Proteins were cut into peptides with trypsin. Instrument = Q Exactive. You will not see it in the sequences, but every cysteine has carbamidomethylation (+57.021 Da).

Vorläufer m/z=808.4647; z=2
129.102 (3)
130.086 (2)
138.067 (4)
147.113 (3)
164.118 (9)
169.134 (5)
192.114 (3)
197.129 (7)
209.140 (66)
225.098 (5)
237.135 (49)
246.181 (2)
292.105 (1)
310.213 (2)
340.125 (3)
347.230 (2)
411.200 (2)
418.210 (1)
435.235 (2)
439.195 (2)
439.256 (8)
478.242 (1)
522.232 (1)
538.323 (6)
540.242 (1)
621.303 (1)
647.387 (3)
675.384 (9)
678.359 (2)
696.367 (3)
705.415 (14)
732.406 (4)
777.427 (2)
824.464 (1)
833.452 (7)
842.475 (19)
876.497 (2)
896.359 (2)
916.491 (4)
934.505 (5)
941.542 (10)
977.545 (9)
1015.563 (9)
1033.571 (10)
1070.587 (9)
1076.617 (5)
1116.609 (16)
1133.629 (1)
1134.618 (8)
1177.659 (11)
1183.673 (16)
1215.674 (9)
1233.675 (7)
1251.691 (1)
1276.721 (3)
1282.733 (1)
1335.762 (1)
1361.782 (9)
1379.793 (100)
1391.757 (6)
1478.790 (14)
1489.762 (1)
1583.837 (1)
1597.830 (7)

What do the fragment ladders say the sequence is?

The uncharged mass of the precursor at m/z 808.4647 (2+) is 1614.915 Da.

Reading the y ions from the C-terminus, with water plus a proton (19.018) as the start:
y1 147.113: +128.095 = K
y2 246.181: +99.068 = V
y3 347.230: +101.049 = T
y? 705.415: +358.185 = an unread stretch
y? 842.475: +137.060 = H
y? 941.542: +99.067 = V
y? 1070.587: +129.045 = E
y? 1183.673: +113.086 = L/I
y? 1282.733: +99.060 = V
y? 1379.793: +97.060 = P
Going from the last y ion to the whole peptide (MH+): 236.13 = a gap consistent with H + V

Start at 1.007 (a proton) and follow the b series from the N-terminus:
b2 237.135: +236.128 = a gap consistent with H + V
b? 675.384: +438.249 = an unread stretch

Putting the steps together: (236.128 Da)PVLEVH(358.185 Da)TVK. This is not a full sequence. I and L are not distinguished.

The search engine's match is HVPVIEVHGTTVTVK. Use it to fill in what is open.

The gap of 236.128 is HV, calculated 236.127.
The gap of 358.185 is GTTV, calculated 358.185.
The whole peptide comes to 1614.909 Da, against 1614.915 measured.

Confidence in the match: almost certain, 99%
Ions assigned: 147.113 is y1, 246.181 is y2, 347.230 is y3, 705.415 is y7, 842.475 is y8, 941.542 is y9, 1070.587 is y10, 1183.673 is y11, 1282.733 is y12, 1379.793 is y13, 237.135 is b2, 675.384 is b6, 129.102 is y1-H2O, 130.086 is y1-NH3, 824.464 is y8-H2O, 1361.782 is y13-H2O, 1251.691 is b12-H2O, 209.140 is a2, 647.387 is a6, 169.134 is int VP-CO, 197.129 is int VP, 310.213 is int PVI, 439.256 is int PVIE, 538.323 is int PVIEV